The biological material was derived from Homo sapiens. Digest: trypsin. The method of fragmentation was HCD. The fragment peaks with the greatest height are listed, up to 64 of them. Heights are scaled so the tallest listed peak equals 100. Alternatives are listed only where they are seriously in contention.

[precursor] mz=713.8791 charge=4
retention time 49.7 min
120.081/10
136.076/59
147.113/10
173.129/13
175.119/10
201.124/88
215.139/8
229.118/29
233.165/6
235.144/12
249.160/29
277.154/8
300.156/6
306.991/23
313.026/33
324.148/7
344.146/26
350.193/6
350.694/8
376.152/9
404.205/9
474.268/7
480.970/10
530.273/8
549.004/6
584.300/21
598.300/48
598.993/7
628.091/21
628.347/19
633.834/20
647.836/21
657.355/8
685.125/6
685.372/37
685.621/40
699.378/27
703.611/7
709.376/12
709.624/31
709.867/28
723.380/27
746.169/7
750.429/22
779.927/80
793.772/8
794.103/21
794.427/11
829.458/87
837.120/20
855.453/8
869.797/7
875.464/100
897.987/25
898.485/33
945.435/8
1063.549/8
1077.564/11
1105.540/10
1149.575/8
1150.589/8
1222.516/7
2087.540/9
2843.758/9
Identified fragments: y1 (175.119), y4 (474.268), y6 (699.378), y6++ (350.193), y10 (1105.540), y13++ (723.380), y14++ (779.927), y15++ (829.458), y16++ (897.987), y16+++ (598.993), y20+++ (750.429), y22+++ (837.120), y22++++ (628.091), y23+++ (875.464), y24++++ (685.125), b2 (229.118), b3 (344.146), b10++ (598.300), b11++ (647.836), b19++ (1077.564), a2 (201.124), precursor-H2O++++ (709.376), precursor-NH3++++ (709.624), internal LGE (300.156), y22++++ 13C (628.347), y16++ 13C (898.485)
Peptide candidates:
- DLDMEGRKIHVILARSTSMPQLGER | 0.99
Mods: none; Elemental formula: C120H206N38O38S2; Error: +2.7 ppm; Explained intensity: 59%; Protein match: Phosphatidylcholine transfer protein (PCTP, Q9UKL6); Organism: Homo sapiens; Residues whose order the peaks leave open: M4-E5, G6-I9, L13-R15, S16-M19, P20-Q21, L22-E24